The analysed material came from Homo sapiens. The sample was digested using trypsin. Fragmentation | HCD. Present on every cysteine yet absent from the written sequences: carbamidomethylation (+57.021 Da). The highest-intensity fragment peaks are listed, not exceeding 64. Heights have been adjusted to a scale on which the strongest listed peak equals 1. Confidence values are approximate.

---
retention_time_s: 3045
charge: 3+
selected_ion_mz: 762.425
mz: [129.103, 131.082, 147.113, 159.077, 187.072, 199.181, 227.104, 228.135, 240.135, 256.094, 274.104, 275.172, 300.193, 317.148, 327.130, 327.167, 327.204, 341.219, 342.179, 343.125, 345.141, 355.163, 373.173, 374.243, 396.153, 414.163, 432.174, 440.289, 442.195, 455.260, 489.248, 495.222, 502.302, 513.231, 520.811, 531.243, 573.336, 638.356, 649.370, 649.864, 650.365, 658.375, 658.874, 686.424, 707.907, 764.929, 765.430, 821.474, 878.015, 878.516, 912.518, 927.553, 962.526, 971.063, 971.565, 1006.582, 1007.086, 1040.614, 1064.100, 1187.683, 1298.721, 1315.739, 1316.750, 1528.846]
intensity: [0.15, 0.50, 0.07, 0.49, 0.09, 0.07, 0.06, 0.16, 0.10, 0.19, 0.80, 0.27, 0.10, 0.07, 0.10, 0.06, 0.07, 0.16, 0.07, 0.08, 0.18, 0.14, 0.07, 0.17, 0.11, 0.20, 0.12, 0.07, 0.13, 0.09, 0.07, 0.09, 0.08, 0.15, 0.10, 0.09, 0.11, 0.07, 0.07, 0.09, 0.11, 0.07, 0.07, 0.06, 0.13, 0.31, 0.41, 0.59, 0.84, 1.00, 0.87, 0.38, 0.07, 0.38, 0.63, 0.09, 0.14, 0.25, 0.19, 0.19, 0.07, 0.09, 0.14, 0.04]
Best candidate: SAN[Deamidated]ASVILNVQFKPEIAQVGAK - 0.99
Modifications: deamidation on N3
Chemical formula: C102H169N27O32
Explained intensity: 94%
Backbone bonds with an ion: 18 of 21
Fragment assignments: 129.103 -> y1-H2O | 131.082 -> a2 | 147.113 -> y1 | 159.077 -> b2 | 187.072 -> int(AN[Deamidated]) | 227.104 -> int(PE) | 228.135 -> int(LN) | 256.094 -> b3-H2O | 274.104 -> b3 | 275.172 -> y3 | 300.193 -> int(SVI) | 317.148 -> a4 | 327.130 -> b4-H2O | 327.204 -> int(LNV) | 341.219 -> int(ILN) | 342.179 -> int(NVQ) | 345.141 -> b4 | 373.173 -> int(N[Deamidated]ASV) | 374.243 -> y4 | 414.163 -> b5-H2O | 432.174 -> b5 | 440.289 -> int(VILN) | 455.260 -> int(LNVQ) | 489.248 -> int(NVQF) | 502.302 -> y5 | 513.231 -> b6-H2O | 520.811 -> y10^2+ | 531.243 -> b6 | 573.336 -> y6 | 638.356 -> int(PEIAQV) | 649.370 -> y12-H2O^2+ | 649.864 -> y12-NH3^2+ | 650.365 -> y12-NH3^2+ M+1 | 658.375 -> y12^2+ | 658.874 -> y12^2+ M+1 | 686.424 -> y7 | 707.907 -> y13^2+ | 764.929 -> y14^2+ | 765.430 -> y14^2+ M+1 | 821.474 -> y15^2+ | 878.015 -> y16^2+ | 878.516 -> y16^2+ M+1 | 912.518 -> y9 | 927.553 -> y17^2+ | 971.063 -> y18^2+ | 971.565 -> y18^2+ M+1 | 1006.582 -> y19^2+ | 1007.086 -> y19^2+ M+1 | 1040.614 -> y10 | 1064.100 -> y20^2+ | 1187.683 -> y11 | 1298.721 -> y12-NH3 | 1315.739 -> y12 | 1316.750 -> y12 M+1 | 1528.846 -> y14